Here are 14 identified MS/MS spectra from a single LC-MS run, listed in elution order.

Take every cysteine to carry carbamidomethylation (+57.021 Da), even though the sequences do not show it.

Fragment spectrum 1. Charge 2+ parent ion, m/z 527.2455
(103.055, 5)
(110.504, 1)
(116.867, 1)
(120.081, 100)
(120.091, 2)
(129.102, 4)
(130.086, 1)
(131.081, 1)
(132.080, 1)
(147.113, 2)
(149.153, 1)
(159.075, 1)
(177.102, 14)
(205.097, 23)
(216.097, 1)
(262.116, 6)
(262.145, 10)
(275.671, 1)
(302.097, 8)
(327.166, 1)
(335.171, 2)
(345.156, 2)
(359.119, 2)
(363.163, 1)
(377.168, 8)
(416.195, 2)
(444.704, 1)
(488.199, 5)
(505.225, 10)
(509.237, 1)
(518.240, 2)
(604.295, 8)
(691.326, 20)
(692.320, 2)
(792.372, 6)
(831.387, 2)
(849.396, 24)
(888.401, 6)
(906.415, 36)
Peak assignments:
y1 +K: 147.113
y2 +D: 262.145
y3 +D: 377.168
y4 +Q: 505.225
y5 +V: 604.295
y6 +S: 691.326
y7 +T: 792.372
y8 +G: 849.396
y9 +G: 906.415
b2 +FG: 205.097
b3 +G: 262.116
b4 +T: 363.163
y1-H2O: 129.102
y1-NH3: 130.086
y4-NH3: 488.199
y8-H2O: 831.387
y8-H2O++: 416.195
y9-H2O: 888.401
y9-H2O++: 444.704
b4-H2O: 345.156
a2: 177.102
a4: 335.171
parent-H2O++: 518.240
internal GT-CO: 131.081
internal GT: 159.075
internal GGT: 216.097
internal QDD: 359.119
immonium F: 120.081
Peptide matches:
1) FGGTSVQDDK, 99%
Matched intensity: 92%
Bond coverage: 9 of 9
Order taken from the database: none

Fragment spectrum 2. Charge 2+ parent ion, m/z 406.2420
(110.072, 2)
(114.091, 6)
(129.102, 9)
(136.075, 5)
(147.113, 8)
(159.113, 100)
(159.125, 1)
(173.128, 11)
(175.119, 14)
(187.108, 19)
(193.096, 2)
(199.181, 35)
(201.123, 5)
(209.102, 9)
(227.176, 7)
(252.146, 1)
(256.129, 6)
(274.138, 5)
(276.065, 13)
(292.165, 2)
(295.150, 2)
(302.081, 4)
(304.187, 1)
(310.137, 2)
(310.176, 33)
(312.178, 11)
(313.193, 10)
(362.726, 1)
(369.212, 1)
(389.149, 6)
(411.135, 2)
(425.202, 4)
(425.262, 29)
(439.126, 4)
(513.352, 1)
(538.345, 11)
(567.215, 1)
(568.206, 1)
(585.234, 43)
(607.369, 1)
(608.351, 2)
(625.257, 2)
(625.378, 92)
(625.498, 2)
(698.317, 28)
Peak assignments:
y1 +R: 175.119
y2 +H: 312.178
y3 +I: 425.262
y4 +I: 538.345
y5 +S: 625.378
y5++: 313.193
y6++ +V: 362.726
b2 +SV: 187.108
b3 +S: 274.138
y2-NH3: 295.150
y5-H2O: 607.369
y5-NH3: 608.351
y5-H2O++: 304.187
b3-H2O: 256.129
b4-H2O: 369.212
a2: 159.113
internal SI-CO: 173.128
internal II-CO: 199.181
internal SI: 201.123
internal II: 227.176
immonium H: 110.072
Peptide matches:
1) SVSIIHR, 99%
Matched intensity: 66%
Bond coverage: 6 of 6
Order taken from the database: none

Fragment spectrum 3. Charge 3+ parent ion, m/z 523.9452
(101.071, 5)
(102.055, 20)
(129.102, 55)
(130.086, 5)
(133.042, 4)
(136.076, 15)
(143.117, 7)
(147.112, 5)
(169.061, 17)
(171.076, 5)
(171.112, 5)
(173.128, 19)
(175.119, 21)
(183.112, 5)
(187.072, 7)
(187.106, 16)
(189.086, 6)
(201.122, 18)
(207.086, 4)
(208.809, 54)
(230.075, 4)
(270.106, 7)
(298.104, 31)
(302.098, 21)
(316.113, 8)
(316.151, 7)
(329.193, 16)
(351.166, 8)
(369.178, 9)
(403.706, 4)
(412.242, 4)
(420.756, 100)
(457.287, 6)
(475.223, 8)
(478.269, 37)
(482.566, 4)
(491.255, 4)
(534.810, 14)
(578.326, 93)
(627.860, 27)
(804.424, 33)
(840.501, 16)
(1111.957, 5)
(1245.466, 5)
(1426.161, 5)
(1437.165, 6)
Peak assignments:
y1 +R: 175.119
y3 +PG: 329.193
y4 +K: 457.287
y8: 840.501
y8++: 420.756
y9++ +D: 478.269
y10++ +I: 534.810
y11++ +S: 578.326
y12++ +V: 627.860
b2 +EG: 187.072
b3 +E: 316.113
y8-NH3++: 412.242
b2-H2O: 169.061
b3-H2O: 298.104
a1: 102.055
internal SI-CO: 173.128
internal SI-H2O: 183.112
internal VS: 187.106
internal SI: 201.122
internal EVS: 316.151
Peptide matches:
1) EGEVSIDPTGKKPGR, 99%
Matched intensity: 62%
Bond coverage: 9 of 14
Order taken from the database: E1-G2, P8-K11, P13-G14

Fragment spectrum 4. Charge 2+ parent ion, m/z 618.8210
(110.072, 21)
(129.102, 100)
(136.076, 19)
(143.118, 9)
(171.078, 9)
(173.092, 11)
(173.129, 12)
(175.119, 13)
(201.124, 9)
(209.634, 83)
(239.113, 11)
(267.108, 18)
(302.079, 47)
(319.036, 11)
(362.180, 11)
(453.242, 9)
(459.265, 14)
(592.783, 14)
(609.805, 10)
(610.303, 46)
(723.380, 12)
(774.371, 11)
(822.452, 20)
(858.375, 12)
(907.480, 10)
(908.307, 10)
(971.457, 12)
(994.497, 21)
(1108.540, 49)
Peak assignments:
y1 +R: 175.119
y4 +GLN: 459.265
y6 +TY: 723.380
y7 +V: 822.452
y9 +GD: 994.497
y10 +N: 1108.540
parent-NH3++: 610.303
immonium Y: 136.076
Peptide matches:
1) KNGDVTYGLNR, 99%
Matched intensity: 30%
Bond coverage: 6 of 10
Order taken from the database: G3-D4, T6-Y7, G8-N10

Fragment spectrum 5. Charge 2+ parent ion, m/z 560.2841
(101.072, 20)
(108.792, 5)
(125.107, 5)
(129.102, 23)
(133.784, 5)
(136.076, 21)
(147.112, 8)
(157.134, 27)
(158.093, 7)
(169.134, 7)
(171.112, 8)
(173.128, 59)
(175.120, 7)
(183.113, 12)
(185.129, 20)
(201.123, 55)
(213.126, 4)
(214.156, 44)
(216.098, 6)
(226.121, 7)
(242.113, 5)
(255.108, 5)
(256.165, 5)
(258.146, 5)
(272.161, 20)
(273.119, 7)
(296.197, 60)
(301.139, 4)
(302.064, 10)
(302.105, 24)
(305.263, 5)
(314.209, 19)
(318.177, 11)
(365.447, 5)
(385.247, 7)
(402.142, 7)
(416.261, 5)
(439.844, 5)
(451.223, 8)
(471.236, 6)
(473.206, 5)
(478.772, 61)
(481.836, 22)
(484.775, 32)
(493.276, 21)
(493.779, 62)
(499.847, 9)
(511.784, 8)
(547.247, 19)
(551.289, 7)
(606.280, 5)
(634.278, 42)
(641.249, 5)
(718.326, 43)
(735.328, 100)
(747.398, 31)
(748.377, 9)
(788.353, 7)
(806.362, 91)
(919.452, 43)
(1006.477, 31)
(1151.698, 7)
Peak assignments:
y1 +K: 147.112
y3 +NG: 318.177
y5 +ND: 547.247
y6 +S: 634.278
y7 +T: 735.328
y8 +A: 806.362
y9 +L: 919.452
y10 +S: 1006.477
b2 +LS: 201.123
b3 +L: 314.209
b4 +A: 385.247
y1-H2O: 129.102
y8-H2O: 788.353
y9-H2O++: 451.223
b2-H2O: 183.113
b3-H2O: 296.197
a2: 173.128
internal LA-CO: 157.134
internal LA: 185.129
internal SLA: 272.161
Peptide matches:
1) LSLATSNDNGK, 99%
Matched intensity: 54%
Bond coverage: 8 of 10
Order taken from the database: N7-D8, N9-G10

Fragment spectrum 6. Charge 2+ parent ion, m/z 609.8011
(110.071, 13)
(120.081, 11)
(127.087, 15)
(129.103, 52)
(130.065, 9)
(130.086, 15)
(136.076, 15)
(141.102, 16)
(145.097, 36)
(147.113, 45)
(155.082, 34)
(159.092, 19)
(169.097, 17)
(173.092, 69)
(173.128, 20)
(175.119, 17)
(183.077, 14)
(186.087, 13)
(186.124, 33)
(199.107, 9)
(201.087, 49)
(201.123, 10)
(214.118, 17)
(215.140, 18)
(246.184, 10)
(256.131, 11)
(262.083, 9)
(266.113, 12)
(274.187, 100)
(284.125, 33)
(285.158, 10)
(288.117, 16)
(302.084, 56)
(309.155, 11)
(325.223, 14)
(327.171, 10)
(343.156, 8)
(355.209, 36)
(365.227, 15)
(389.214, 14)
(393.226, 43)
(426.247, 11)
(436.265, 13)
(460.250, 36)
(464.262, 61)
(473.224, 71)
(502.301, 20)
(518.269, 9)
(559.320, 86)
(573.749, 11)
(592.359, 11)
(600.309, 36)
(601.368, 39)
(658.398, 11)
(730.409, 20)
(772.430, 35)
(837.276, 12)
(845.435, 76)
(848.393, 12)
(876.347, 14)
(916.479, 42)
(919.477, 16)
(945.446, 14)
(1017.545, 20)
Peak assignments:
y1 +R: 175.119
y2 +V: 274.187
y3 +D: 389.214
y4 +A: 460.250
y5 +V: 559.320
y7 +NV: 772.430
y8 +M(+15.99): 919.477
b2 +AN: 186.087
Peptide matches:
1) ANNM(+15.99)NVVADVR, 90%
Matched intensity: 19%
Bond coverage: 8 of 10
Order taken from the database: A1-N2, N5-V6

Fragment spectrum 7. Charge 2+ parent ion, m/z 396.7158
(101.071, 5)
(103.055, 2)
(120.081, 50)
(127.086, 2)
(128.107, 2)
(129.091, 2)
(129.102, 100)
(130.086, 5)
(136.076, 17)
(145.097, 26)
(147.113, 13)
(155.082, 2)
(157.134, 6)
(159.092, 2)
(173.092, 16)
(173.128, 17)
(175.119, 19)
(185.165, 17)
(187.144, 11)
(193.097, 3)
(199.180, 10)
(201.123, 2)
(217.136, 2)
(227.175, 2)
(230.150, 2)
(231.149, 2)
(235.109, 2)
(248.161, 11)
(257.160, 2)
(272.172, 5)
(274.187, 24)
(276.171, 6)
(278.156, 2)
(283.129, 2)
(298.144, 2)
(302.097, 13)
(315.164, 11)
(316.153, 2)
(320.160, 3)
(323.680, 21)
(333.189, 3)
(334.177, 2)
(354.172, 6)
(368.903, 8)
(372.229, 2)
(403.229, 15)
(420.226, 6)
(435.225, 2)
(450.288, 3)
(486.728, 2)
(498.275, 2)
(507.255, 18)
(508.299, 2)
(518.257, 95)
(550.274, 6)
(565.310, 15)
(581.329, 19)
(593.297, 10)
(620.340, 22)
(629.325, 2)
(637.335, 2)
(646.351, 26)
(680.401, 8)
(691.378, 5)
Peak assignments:
y1 +K: 147.113
y2 +W: 333.189
y3 +S: 420.226
y4 +S: 507.255
y5 +I: 620.340
y6 +A: 691.378
b2 +TA: 173.092
y1-H2O: 129.102
y1-NH3: 130.086
b2-H2O: 155.082
a2: 145.097
immonium W: 159.092
Peptide matches:
1) TAISSWK, 99%
Matched intensity: 30%
Bond coverage: 6 of 6
Order taken from the database: none

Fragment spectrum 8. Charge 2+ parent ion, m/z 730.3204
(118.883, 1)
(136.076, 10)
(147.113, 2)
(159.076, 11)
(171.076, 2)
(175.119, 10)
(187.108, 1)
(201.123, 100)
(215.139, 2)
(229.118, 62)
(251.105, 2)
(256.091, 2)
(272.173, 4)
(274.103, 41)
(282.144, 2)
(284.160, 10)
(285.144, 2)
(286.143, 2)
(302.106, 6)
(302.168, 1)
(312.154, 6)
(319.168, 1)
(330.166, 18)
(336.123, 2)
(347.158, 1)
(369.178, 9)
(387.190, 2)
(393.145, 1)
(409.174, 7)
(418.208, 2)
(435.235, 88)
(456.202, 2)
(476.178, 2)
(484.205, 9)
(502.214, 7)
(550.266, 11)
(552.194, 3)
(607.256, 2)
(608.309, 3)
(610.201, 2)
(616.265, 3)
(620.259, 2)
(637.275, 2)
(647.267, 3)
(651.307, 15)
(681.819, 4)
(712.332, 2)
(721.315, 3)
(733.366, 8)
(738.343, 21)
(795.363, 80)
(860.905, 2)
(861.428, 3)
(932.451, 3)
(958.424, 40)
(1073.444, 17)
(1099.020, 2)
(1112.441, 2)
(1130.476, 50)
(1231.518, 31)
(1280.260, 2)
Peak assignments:
y1 +R: 175.119
y3 +PY: 435.235
y4 +D: 550.266
y5 +T: 651.307
y6 +S: 738.343
y7 +G: 795.363
y8 +Y: 958.424
y9 +D: 1073.444
y10 +G: 1130.476
y11 +T: 1231.518
y11++: 616.265
b2 +DL: 229.118
b3 +T: 330.166
b4 +G: 387.190
b5 +D: 502.214
y3-NH3: 418.208
y11-H2O++: 607.256
b3-H2O: 312.154
b4-H2O: 369.178
b5-H2O: 484.205
b6-H2O: 647.267
a2: 201.123
a3: 302.168
parent-H2O++: 721.315
internal TG: 159.076
internal LT: 215.139
internal TGD-H2O: 256.091
internal TGD: 274.103
internal YGST: 409.174
immonium Y: 136.076
Peptide matches:
1) DLTGDYGSTDPYR, 99%
Matched intensity: 89%
Bond coverage: 10 of 12
Order taken from the database: D1-L2, P11-Y12

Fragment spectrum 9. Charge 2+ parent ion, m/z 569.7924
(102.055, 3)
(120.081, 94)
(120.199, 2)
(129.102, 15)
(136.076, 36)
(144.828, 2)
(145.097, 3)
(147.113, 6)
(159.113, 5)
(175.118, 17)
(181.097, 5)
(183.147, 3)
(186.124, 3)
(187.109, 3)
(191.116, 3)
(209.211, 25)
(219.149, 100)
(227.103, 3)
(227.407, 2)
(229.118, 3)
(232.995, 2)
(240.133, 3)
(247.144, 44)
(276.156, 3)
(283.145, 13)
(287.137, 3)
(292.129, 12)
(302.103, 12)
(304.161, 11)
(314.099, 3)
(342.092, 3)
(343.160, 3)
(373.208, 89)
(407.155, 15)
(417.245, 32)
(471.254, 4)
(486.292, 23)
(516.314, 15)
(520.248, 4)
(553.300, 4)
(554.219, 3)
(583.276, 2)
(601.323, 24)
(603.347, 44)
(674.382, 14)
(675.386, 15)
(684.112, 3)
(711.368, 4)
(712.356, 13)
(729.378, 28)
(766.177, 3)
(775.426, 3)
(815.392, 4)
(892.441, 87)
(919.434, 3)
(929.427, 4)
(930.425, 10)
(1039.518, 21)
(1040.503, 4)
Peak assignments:
y1 +K: 147.113
y2 +E: 276.156
y3 +P: 373.208
y4 +L: 486.292
y5 +D: 601.323
y6 +Q: 729.378
y7 +Y: 892.441
y8 +F: 1039.518
b2 +VF: 247.144
y1-H2O: 129.102
y6-H2O: 711.368
y6-NH3: 712.356
a2: 219.149
internal PE: 227.103
internal DL: 229.118
internal YQ: 292.129
internal YQD: 407.155
immonium E: 102.055
immonium F: 120.081
immonium Y: 136.076
Peptide matches:
1) VFYQDLPEK, 99%
Matched intensity: 68%
Bond coverage: 8 of 8
Order taken from the database: none
Probable co-eluting peptide: KVENVEDDTASVLER/3 at m/z 568.62, with y1 175.118, y2 304.161, y3 417.245, b4 471.254, y4 516.314, y5 603.347, y6 674.382, y7 775.426, b8 929.427

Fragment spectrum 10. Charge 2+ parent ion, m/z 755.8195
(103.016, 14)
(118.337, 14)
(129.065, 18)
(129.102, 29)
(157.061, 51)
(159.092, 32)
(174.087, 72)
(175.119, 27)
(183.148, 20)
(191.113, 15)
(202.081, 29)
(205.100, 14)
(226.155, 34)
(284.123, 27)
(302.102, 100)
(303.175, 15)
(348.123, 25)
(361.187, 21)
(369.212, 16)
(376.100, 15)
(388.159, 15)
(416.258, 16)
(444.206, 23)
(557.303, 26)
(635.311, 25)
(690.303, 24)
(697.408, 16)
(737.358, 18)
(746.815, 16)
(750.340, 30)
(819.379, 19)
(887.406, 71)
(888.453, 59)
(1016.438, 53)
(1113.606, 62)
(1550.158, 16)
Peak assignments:
y1 +R: 175.119
y5: 635.311
y6 +D: 750.340
y7 +H: 887.406
y7++: 444.206
y8 +E: 1016.438
y11++ +TDF: 690.303
b3 +MTD: 348.123
a2: 205.100
parent-H2O++: 746.815
Peptide matches:
1) MTDFEHDESIMR, 99%
Matched intensity: 29%
Bond coverage: 7 of 11
Order taken from the database: T2-D3, E8-M11

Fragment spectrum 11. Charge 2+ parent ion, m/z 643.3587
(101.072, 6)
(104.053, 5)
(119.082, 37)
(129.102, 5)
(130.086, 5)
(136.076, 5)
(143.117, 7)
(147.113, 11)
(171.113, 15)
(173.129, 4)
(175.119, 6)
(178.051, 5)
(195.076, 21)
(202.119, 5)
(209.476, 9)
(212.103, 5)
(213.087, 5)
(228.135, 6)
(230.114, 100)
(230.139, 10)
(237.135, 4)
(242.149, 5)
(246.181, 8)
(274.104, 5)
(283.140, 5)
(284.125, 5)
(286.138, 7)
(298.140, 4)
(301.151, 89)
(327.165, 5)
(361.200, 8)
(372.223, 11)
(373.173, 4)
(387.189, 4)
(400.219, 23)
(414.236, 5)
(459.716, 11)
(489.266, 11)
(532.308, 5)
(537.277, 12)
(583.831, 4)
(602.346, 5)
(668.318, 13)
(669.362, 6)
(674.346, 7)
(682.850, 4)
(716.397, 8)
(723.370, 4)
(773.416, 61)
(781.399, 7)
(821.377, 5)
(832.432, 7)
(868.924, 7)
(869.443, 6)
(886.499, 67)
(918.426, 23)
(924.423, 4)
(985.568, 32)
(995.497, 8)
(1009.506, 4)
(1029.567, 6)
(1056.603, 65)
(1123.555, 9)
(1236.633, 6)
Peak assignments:
y1 +K: 147.113
y2 +V: 246.181
y4 +NE: 489.266
y5 +L: 602.346
y6 +N: 716.397
y7 +G: 773.416
y8 +L: 886.499
y9 +V: 985.568
y10 +A: 1056.603
b2 +TQ: 230.114
b3 +A: 301.151
b4 +V: 400.219
y1-H2O: 129.102
y1-NH3: 130.086
y11-H2O++: 583.831
b2-H2O: 212.103
b2-NH3: 213.087
b3-H2O: 283.140
b3-NH3: 284.125
a2: 202.119
a4: 372.223
internal AV-CO: 143.117
internal AV: 171.113
internal NL: 228.135
immonium Q: 101.072
Peptide matches:
1) TQAVLGNLNEVK, 99%
Matched intensity: 65%
Bond coverage: 9 of 11
Order taken from the database: T1-Q2, N9-E10

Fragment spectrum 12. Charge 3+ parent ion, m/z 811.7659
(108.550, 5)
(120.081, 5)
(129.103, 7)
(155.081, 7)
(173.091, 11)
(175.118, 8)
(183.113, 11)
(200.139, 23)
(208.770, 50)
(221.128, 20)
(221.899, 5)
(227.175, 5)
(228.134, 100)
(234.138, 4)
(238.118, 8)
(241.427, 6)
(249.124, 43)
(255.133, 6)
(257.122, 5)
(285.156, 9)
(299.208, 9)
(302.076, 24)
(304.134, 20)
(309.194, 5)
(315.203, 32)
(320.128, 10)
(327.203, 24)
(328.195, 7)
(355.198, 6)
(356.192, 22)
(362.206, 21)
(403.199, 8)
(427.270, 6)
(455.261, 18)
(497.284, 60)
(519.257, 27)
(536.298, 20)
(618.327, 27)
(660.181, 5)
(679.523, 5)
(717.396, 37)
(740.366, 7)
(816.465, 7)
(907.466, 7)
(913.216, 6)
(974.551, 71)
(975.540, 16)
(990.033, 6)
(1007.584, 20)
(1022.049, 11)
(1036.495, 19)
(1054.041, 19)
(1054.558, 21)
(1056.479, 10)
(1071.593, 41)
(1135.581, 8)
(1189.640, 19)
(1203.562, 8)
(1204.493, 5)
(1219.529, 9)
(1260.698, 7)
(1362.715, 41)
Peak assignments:
y3 +PAK: 315.203
y5 +GM(+15.99): 519.257
y6 +V: 618.327
y7 +V: 717.396
y8 +V: 816.465
y11 +PGT: 1071.593
y11++: 536.298
y22++: 1054.041
b3 +GAV: 228.134
b4 +V: 327.203
b6 +GA: 455.261
b15: 1362.715
y1-H2O: 129.103
y11-CH4SO: 1007.584
y11-NH3: 1054.558
y22-CH4SO++: 1022.049
b4-H2O: 309.194
a3: 200.139
a4: 299.208
a6: 427.270
internal PG: 155.081
internal GAGA: 257.122
internal VGAG: 285.156
internal VGM(+15.99): 304.134
internal PGTV: 355.198
internal VVGM(+15.99): 403.199
Peptide matches:
1) GAVVGAGAVVTHDVEPGTVVVGM(+15.99)PAK, 90%
Matched intensity: 51%
Bond coverage: 9 of 25
Order taken from the database: G1-V3, G5-A6, G7-E15, P16-T18, G22-M23, P24-K26

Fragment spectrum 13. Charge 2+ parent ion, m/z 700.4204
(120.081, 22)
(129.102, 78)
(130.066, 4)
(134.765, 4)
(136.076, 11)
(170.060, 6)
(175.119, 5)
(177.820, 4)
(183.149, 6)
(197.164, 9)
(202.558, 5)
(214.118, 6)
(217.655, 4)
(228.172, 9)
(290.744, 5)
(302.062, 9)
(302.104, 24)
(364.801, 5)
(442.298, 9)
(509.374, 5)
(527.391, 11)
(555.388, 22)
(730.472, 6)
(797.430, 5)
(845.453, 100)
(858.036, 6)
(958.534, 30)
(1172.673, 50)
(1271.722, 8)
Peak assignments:
y1 +R: 175.119
y7: 845.453
y8 +L: 958.534
y10 +TI: 1172.673
y11 +V: 1271.722
b2 +KV: 228.172
b4 +TI: 442.298
b5 +L: 555.388
a5: 527.391
Peptide matches:
1) KVTILPLEMVTR, 90%
Matched intensity: 52%
Bond coverage: 5 of 11
Order taken from the database: T3-I4, P6-T11

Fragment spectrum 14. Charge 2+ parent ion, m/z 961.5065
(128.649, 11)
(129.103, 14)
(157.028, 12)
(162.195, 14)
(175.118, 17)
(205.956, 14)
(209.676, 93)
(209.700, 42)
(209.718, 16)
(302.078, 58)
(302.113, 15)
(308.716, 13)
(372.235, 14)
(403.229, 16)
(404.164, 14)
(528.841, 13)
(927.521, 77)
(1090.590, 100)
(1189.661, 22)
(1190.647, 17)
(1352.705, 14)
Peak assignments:
y1 +R: 175.118
y3 +VE: 403.229
y8: 927.521
y9 +Y: 1090.590
y10 +V: 1189.661
y11 +Y: 1352.705
Peptide matches:
1) DILNNYVYPNTLVVER, 90%
Matched intensity: 40%
Bond coverage: 6 of 15
Order taken from the database: D1-N5, P9-V13, V14-E15

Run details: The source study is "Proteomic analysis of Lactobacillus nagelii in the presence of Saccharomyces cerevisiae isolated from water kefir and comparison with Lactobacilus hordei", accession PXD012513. Recorded for this sample: organism: Liquorilactobacillus hordei; strain: TMW 1.1822; material: whole culture cells; treatment: none (single culture); time: 10 hour; medium: water kefir medium. The protein sample was treated with trypsin for digestion. The spectra come from Q Exactive HF, and fragmentation was by HCD.